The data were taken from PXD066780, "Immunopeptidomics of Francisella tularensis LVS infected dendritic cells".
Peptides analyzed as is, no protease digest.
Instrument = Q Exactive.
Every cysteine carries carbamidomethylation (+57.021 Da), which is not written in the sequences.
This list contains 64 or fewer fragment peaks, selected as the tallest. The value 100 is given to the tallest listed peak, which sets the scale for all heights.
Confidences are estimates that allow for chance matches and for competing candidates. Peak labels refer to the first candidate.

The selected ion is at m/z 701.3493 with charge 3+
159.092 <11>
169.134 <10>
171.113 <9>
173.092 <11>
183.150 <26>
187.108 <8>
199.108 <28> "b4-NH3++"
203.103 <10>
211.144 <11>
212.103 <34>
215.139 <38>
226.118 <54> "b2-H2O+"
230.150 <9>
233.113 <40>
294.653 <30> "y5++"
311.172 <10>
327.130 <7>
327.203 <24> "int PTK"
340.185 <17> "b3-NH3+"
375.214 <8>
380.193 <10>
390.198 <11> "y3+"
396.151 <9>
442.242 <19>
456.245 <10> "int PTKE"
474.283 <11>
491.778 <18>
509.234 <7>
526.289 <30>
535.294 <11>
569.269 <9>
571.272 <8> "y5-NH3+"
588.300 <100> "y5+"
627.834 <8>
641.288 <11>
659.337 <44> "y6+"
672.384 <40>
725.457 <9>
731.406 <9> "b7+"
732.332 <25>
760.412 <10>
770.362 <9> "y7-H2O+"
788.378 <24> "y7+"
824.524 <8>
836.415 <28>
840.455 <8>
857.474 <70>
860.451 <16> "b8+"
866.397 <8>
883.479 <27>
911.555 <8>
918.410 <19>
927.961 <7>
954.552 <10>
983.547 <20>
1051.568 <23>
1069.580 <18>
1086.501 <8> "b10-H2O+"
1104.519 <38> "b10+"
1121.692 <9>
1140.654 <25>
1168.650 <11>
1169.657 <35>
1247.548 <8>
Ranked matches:
1) DKLGFGLEDEPLEAPTKEN - 90%
PTMs: none | Chemical formula: C92H144N22O34 | Monoisotopic mass: 2101.0215 Da | Precursor error: +2.2 ppm | Cleavages seen: 7 of 18 | Protein match: Erlin-2 (Erlin2, Q8BFZ9) | Protein positions: 322-340 | Protein's organism: Mus musculus | Observed mass: 2101.026 Da | Order taken from the database: D1-L7, D9-E10, P11-L12, P15-T16, K17-N19